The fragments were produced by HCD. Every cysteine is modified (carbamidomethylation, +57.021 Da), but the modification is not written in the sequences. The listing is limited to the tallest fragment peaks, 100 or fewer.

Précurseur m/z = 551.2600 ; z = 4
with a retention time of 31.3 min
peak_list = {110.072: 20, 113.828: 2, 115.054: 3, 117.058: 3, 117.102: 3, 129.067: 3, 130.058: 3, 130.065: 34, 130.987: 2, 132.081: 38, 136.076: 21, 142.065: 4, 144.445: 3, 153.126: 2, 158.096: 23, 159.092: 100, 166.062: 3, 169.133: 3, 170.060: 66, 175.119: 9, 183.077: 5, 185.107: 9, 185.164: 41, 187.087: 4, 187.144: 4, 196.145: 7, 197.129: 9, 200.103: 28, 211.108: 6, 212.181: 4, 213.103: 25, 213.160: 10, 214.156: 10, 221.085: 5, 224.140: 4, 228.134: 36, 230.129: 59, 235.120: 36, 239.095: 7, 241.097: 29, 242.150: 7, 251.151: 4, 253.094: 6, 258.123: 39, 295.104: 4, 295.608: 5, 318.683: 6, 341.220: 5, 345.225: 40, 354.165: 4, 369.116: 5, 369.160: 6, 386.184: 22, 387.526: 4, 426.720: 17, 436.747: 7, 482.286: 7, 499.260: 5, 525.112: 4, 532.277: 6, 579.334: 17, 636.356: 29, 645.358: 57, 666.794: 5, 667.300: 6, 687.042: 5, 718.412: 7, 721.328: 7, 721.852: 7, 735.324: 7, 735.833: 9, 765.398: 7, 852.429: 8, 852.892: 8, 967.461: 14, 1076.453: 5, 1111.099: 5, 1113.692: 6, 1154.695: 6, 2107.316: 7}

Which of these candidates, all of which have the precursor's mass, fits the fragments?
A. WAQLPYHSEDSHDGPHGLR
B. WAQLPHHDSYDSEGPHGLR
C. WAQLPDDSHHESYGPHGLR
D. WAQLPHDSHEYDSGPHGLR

B
b and y ions that find a matching peak: 9 for A, 15 for B, 9 for C and 10 for D.

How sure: very high
Annotation:
* 110.072 = imm(H)
* 136.076 = imm(Y)
* 159.092 = imm(W)
* 175.119 = y1
* 230.129 = a2
* 258.123 = b2
* 318.683 = y6²⁺
* 345.225 = y3
* 369.160 = b3-NH3
* 386.184 = b3
* 426.720 = y8²⁺
* 482.286 = y4
* 499.260 = b4
* 579.334 = y5
* 636.356 = y6
* 666.794 = y12²⁺
* 667.300 = y12²⁺ isotope
* 735.324 = y13²⁺
* 765.398 = y7
* 852.429 = y8
* 967.461 = y9